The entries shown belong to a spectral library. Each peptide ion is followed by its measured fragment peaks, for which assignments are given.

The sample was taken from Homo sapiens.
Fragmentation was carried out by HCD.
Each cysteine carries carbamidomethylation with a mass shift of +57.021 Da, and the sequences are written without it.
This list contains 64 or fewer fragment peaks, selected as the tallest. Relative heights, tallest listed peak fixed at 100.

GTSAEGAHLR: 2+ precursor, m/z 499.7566
110.07	2	Imm-H
113.07	7	?
129.10	2	?
131.08	21	a2
141.07	7	b2-H2O
143.08	2	?
153.07	1	?
159.08	19	b2
171.08	2	?
175.12	25	y1
183.08	5	internal AE-H2O
185.17	4	?
187.07	2	internal EG
200.10	2	?
201.09	2	internal AE
210.09	22	?
213.99	2	?
224.10	1	?
228.10	20	b3-H2O
242.11	2	?
248.12	2	?
251.15	2	internal HL
254.11	2	?
255.02	2	?
266.13	5	internal GAH
270.11	4	?
271.14	4	?
277.17	6	y5^2
281.13	7	?
284.01	2	?
288.20	15	y2
299.14	8	b4-H2O
327.13	2	?
332.68	15	y6-H2O^2
341.69	1	y6^2
349.16	2	?
359.19	2	?
377.16	2	?
377.21	5	y7^2
393.30	2	?
395.17	1	internal EGAH
408.24	5	y3-NH3
409.95	2	?
410.17	2	?
411.72	10	y8-H2O^2
420.72	9	y8^2
425.26	16	y3
428.18	2	b5-H2O
460.23	2	?
481.75	2	?
490.75	1	precursor-H2O^2
496.30	12	y4
497.00	2	?
536.30	5	y5-NH3
553.32	100	y5
579.29	2	?
664.36	13	y6-H2O
666.34	1	?
682.37	61	y6
736.39	2	?
753.40	30	y7
822.43	2	y8-H2O
823.41	2	y8-NH3
840.44	36	y8
Certainty: secure

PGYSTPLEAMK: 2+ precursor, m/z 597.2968
110.07	2	?
127.09	27	a2
129.10	11	y1-H2O
130.09	14	y1-NH3
136.08	51	Imm-Y
136.09	2	?
147.11	20	y1
155.08	95	b2
183.15	11	internal PL-CO
193.10	7	internal GY-CO
211.14	14	internal PL
221.09	7	internal GY
251.10	4	internal YS
278.15	16	y2
290.15	10	a3
307.14	4	?
308.12	6	internal GYS
314.17	2	internal LEA
318.14	34	b3
340.19	21	internal PLE
349.19	27	y3
377.18	5	a4
386.21	2	y7-H2O^2
387.17	10	b4-H2O
405.18	9	b4
411.22	30	internal PLEA
441.23	2	internal TPLE
443.19	4	?
460.22	8	y4-H2O
466.27	7	?
470.20	11	?
478.23	26	y4
488.21	10	b5-H2O
492.24	2	?
494.26	2	?
506.22	7	b5
510.26	4	?
512.27	6	?
542.26	12	internal PLEAM
560.27	2	?
563.28	5	?
564.27	5	?
581.29	7	?
588.29	2	precursor-H2O^2
591.32	5	y5
670.36	6	y6-H2O
688.37	100	y6
712.33	2	?
716.36	2	b7
745.39	5	?
771.41	4	y7-H2O
789.42	25	y7
801.38	4	?
823.40	6	?
845.40	6	b8
858.43	2	y8-H2O
876.45	55	y8
898.43	2	b9-H2O
916.44	4	b9
1021.50	2	y9-H2O
1039.51	33	y9
1060.52	4	?
1078.52	2	y10-H2O
1096.53	69	y10
Certainty: secure

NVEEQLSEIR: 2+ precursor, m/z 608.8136
124.08	1	?
127.09	9	?
129.07	1	?
141.09	1	?
141.10	17	?
147.11	1	?
169.10	21	?
173.09	2	?
175.12	13	y1
180.17	1	?
180.85	1	?
186.12	100	a2
186.14	4	?
187.11	2	?
197.09	8	b2-NH3
201.09	2	?
212.48	1	?
214.12	25	b2
229.12	2	internal VE
231.62	2	?
239.10	1	?
240.10	4	?
240.21	2	?
241.08	8	internal EE-H2O
259.09	3	internal EE
284.13	2	?
288.20	37	y2
294.95	15	?
325.15	2	b3-H2O
326.14	4	b3-NH3
343.16	12	b3
351.13	2	?
369.14	10	internal EEQ-H2O
387.15	3	internal EEQ
417.25	7	y3
423.19	3	?
487.26	2	y4-NH3
504.28	33	y4
602.60	2	?
606.99	2	?
617.36	27	y5
663.29	3	?
727.41	8	y6-H2O
728.40	9	y6-NH3
745.43	26	y6
839.45	2	?
853.30	2	?
856.46	6	y7-H2O
857.46	6	y7-H2O iso1
874.47	38	y7
985.50	10	y8-H2O
986.49	10	?
1003.51	92	y8
1112.55	15	?
1192.21	3	?
Certainty: secure

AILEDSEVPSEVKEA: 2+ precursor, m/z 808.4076
118.25	2	?
129.10	11	?
157.13	36	a2
176.91	2	?
185.13	42	b2
215.14	7	internal LE-CO
228.17	3	internal VK
229.61	2	?
243.13	14	internal LE
298.21	21	b3
314.14	12	internal PSE
332.11	4	internal EDS
337.61	3	?
347.19	29	y3
358.16	7	internal LED
374.76	3	?
413.21	21	internal SEVP
431.18	3	internal DSEV
446.26	13	y4
512.27	3	?
541.30	15	internal PSEVK
542.21	4	?
542.29	6	b5
556.23	5	?
574.23	4	?
629.31	4	b6
648.82	3	?
652.33	11	?
662.34	4	y6
664.39	4	?
670.34	11	internal PSEVKE
741.37	4	y7-H2O
758.35	5	b7
759.39	100	y7
857.42	6	b8
858.46	19	y8
1074.53	24	y10
1189.55	28	y11
1190.57	14	?
1318.60	23	y12
1431.69	18	y13
1432.67	5	?
1601.95	4	?
Certainty: secure

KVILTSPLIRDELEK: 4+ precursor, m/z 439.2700
120.08	4	?
129.10	29	y1-H2O
130.09	16	y1-NH3
147.11	24	y1
167.12	6	?
171.11	2	?
183.15	17	?
185.16	3	internal VI-CO
197.16	11	?
199.18	2	?
211.14	12	b2-NH3
213.16	3	internal VI
240.13	4	?
258.14	11	y2-H2O
269.19	7	b5-H2O^2
276.16	11	y2
281.19	2	?
290.20	3	?
305.99	3	?
313.26	4	a3
323.24	3	b3-H2O
324.23	9	b3-NH3
325.23	2	?
341.25	23	b3
362.70	7	?
368.99	3	?
371.55	47	y9^3
389.24	3	y3
404.93	5	?
405.25	2	?
419.25	3	?
424.29	10	?
426.26	3	?
426.34	3	a4
426.51	3	?
430.76	2	?
451.75	20	y7^2
454.34	20	b4
483.77	7	?
508.29	35	y8^2
518.28	4	y4
537.37	28	b5-H2O
555.39	7	b5
556.40	2	?
556.82	100	y9^2
591.33	6	y10-H2O^2
595.36	7	internal PLIRD
600.33	29	y10^2
624.41	3	b6-H2O
627.34	7	?
632.85	6	?
633.34	7	?
642.42	3	b6
643.30	2	?
651.36	7	?
724.40	10	internal PLIRDE
756.38	7	?
809.49	3	?
837.48	16	?
869.47	6	?
938.53	3	?
966.52	17	?
968.52	3	?
1015.57	6	y8
Certainty: probable